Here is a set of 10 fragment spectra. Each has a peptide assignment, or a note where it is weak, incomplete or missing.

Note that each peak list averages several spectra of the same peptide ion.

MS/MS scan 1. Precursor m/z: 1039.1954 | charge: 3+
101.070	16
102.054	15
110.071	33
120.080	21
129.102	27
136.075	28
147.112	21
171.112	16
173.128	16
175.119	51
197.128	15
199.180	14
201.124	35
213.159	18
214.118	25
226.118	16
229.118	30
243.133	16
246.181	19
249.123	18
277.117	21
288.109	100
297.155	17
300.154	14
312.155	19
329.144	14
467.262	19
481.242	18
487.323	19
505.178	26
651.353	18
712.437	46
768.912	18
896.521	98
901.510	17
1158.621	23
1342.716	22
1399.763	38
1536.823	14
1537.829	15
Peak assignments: 147.112 [y1 +K]; 246.181 [y2 +V]; 487.323 [y5 +AGI]; 712.437 [y7 +PQ]; 896.521 [y9 +PS]; 1342.716 [y13]; 229.118 [b2 +VE]; 300.154 [b3 +A]; 129.102 [y1-18]; 201.124 [a2]; 297.155 [int(PQA)]; 329.144 [int(AEQ)]; 467.262 [int(PQAGI)]; 481.242 [int(PSPQA)]; 101.070 [immonium Q]; 102.054 [immonium E]
Potential peptides:
* VEAEQSLIT(hexnac)VEGDKASMEVPSPQAGIVK: tentative
* VEAEQS(hexnac)LITVEGDKASMEVPSPQAGIVK: tentative
The peaks do not settle the modification site.

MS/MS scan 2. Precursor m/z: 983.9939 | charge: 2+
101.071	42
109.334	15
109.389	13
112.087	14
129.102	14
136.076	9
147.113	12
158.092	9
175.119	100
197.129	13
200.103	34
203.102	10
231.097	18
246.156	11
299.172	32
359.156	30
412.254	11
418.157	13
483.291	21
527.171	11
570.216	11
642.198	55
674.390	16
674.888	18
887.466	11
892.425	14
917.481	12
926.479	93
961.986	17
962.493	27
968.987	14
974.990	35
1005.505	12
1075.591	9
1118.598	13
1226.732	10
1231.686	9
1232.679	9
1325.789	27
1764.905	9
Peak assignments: 175.119 [y1 +R]; 246.156 [y2 +A]; 887.466 [y11]; 1226.732 [y14 +III]; 1325.789 [y15 +V]; 1764.905 [y19]; 926.479 [y20(2+) +S]; 418.157 [b4]; 642.198 [b6 +SD(na)]; 158.092 [y1-17]; 917.481 [y20-18(2+)]; 974.990 [parent-18(2+)]; 299.172 [int(GAGI)]; 101.071 [immonium Q]; 112.087 [immonium R-17]
Potential peptides:
* DSQSSDVIIIGGGATGAGIAR plus a sodium ion in place of a proton (+21.982 Da), site not determined: fairly confident

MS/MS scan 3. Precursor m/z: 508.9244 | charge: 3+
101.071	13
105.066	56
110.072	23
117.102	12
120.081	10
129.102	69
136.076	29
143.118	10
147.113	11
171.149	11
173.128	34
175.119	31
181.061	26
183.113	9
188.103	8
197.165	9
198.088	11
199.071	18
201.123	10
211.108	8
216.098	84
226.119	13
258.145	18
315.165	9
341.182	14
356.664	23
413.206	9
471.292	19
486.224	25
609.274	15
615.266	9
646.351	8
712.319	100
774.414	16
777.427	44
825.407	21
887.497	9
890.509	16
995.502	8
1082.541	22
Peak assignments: 175.119 [y1 +R]; 486.224 [y3 +HC(pam)]; 615.266 [y4 +E]; 712.319 [y5 +P]; 356.664 [y5(2+)]; 825.407 [y6 +L]; 413.206 [y6(2+)]; 995.502 [y8 +GI]; 1082.541 [y9 +S]; 216.098 [b2 +SQ]; 315.165 [b3 +V]; 198.088 [b2-18]; 199.071 [b2-17]; 188.103 [a2]; 258.145 [int(SGI)]; 101.071 [immonium Q]; 110.072 [immonium H]
Potential peptides:
* SQVQSGILPEHC(pam)R: confident

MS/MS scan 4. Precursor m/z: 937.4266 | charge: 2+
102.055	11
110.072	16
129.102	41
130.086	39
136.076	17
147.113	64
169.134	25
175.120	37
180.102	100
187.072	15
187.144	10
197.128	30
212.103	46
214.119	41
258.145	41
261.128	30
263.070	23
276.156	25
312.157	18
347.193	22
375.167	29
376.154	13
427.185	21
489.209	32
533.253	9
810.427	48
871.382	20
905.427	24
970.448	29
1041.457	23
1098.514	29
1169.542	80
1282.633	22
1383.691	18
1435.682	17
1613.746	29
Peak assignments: 147.113 [y1 +K]; 276.156 [y2 +E]; 347.193 [y3 +A]; 871.382 [y8]; 970.448 [y9 +V]; 1098.514 [y10 +Q]; 1169.542 [y11 +A]; 1282.633 [y12 +I]; 1383.691 [y13 +T]; 1613.746 [y15 +DD]; 261.128 [b2 +LM(ox)]; 376.154 [b3 +D]; 129.102 [y1-18]; 130.086 [y1-17]; 258.145 [y2-18]; 427.185 [y8-18(2+)]; 197.128 [b2-64]; 312.157 [b3-64]; 905.427 [parent-64(2+)]; 263.070 [int(M(ox)D)]; 102.055 [immonium E]
Potential peptides:
* LM(ox)DDTIAQVQTSGEAEK, carrying a sodium ion in place of a proton (+21.982 Da) at an undetermined site: confident

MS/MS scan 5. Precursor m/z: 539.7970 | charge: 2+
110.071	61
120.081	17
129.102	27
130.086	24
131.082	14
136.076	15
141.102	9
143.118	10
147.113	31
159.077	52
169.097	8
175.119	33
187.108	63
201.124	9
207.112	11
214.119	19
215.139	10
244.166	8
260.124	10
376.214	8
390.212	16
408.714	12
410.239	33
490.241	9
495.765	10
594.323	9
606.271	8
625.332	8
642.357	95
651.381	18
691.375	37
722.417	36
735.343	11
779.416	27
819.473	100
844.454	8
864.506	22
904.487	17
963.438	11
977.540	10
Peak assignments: 169.097 [y1 +K-(na)]; 651.381 [y6]; 722.417 [y7 +A]; 819.473 [y8 +P]; 410.239 [y8(2+)]; 977.540 [y10 +GT]; 159.077 [b2 +TG]; 260.124 [b3 +T]; 131.082 [a2]
Potential peptides:
* TGTPAAQIGLK, carrying a sodium ion in place of a proton (+21.982 Da) at an undetermined site: confident

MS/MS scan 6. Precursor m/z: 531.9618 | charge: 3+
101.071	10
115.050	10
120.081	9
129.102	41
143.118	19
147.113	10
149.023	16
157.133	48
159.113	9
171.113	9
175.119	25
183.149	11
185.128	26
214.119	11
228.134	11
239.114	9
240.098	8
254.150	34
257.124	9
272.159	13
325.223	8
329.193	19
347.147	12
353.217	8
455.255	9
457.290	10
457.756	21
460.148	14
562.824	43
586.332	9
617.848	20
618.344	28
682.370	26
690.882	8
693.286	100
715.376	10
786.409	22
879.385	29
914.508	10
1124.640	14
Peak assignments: 175.119 [y1 +R]; 329.193 [y3 +PG]; 457.290 [y4 +K]; 586.332 [y5 +E]; 715.376 [y6 +E]; 786.409 [y7 +A]; 914.508 [y8 +K]; 457.756 [y8(2+)]; 1124.640 [y10 +PI]; 562.824 [y10(2+)]; 690.882 [y12(2+) +QQ]; 115.050 [b1 +(carb)-A]; 214.119 [b2 +V]; 617.848 [y11-18(2+)]; 618.344 [y11-17(2+)]; 682.370 [y12-17(2+)]; 101.071 [immonium Q]
Potential peptides:
* (carb)-AVQQPIKAEEKPGR: confident

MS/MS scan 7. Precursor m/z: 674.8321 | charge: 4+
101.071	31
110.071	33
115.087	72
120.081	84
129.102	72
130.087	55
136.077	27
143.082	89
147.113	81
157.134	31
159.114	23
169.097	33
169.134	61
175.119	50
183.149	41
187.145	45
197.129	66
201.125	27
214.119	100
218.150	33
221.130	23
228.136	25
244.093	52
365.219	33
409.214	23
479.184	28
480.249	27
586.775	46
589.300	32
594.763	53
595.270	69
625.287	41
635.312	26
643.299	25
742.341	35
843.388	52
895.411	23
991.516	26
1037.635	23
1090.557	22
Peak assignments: 147.113 [y1 +K]; 218.150 [y2 +A]; 365.219 [y3 +F]; 480.249 [y4 +D]; 595.270 [y5 +D]; 742.341 [y6 +F]; 843.388 [y7 +T]; 143.082 [b2 +AA]; 214.119 [b3 +A]; 129.102 [y1-18]; 130.087 [y1-17]; 201.125 [y2-17]; 115.087 [a2]; 169.097 [int(AP)]; 169.134 [int(PV-28)]; 197.129 [int(PV)]; 479.184 [int(TFDD)]; 101.071 [immonium Q]; 120.081 [immonium F]
Potential peptides:
* AAAAPVTGPLADDPIQETITFDDFAK with a sodium ion in place of a proton (+21.982 Da) (unlocalised): fairly confident

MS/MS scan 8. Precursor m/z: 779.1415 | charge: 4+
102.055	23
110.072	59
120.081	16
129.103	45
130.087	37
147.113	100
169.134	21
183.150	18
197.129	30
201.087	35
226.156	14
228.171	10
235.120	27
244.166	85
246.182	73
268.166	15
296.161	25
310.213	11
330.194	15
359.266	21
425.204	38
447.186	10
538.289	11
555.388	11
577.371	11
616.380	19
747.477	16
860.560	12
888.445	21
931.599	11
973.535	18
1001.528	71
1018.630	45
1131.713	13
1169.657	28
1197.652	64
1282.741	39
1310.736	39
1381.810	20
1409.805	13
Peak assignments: 147.113 [y1 +K]; 244.166 [y2 +P]; 235.120 [b2 +HP]; 129.103 [y1-18]; 130.087 [y1-17]; 226.156 [y2-18]; 425.204 [y7-18(2+)]; 330.194 [b3-18]; 102.055 [immonium E]; 110.072 [immonium H]; 120.081 [immonium F]
Potential peptides:
* HPLAVSSLEELANGTFLPAIGEIDELDPK, carrying a potassium ion in place of a proton (+37.956 Da) at an undetermined site: tentative

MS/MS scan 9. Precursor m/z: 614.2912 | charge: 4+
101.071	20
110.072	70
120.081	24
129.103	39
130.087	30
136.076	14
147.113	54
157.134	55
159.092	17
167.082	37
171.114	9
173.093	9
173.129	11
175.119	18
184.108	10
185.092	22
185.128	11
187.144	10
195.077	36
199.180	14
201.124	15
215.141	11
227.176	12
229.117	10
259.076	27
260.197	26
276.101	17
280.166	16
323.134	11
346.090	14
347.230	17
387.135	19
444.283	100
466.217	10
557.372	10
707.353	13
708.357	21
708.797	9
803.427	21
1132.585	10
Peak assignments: 147.113 [y1 +K]; 260.197 [y2 +L]; 347.230 [y3 +S]; 444.283 [y4 +P]; 557.372 [y5 +I]; 276.101 [b2 +QM(ox)]; 129.103 [y1-18]; 130.087 [y1-17]; 259.076 [b2-17]; 387.135 [b3-17]; 101.071 [a1]; 167.082 [int(PS-18)]; 173.129 [int(SL-28)]; 185.092 [int(PS)]; 199.180 [int(LI-28)]; 201.124 [int(SL)]; 227.176 [int(LI)]; 110.072 [immonium H]; 120.081 [immonium F]
Potential peptides:
* QM(ox)QAEC(cam)TFTNHAFDSLIPSLK: fairly confident

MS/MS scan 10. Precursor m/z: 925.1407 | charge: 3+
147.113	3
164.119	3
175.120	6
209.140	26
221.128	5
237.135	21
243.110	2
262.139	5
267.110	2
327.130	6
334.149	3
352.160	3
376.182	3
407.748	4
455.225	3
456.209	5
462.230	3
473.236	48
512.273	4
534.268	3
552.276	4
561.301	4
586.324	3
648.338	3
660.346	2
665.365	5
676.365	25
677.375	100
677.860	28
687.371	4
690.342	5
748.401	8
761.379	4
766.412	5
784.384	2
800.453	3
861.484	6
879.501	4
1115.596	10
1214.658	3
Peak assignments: 147.113 [y1 +K]; 262.139 [y2 +D]; 376.182 [y3 +N]; 473.236 [y4 +P]; 586.324 [y5 +I]; 687.371 [y6 +T]; 800.453 [y7 +I]; 1115.596 [y10 +DSL]; 1214.658 [y11 +V]; 676.365 [y12(2+) +H]; 455.225 [y4-18]; 456.209 [y4-17]; 327.130 [int(PND)]; 352.160 [int(HVD)]
Potential peptides:
* M(ox)AFAEQGITELSKHVDSLITIPNDK: fairly confident

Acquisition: The analysed material came from Escherichia coli. Fragmentation was done with HCD.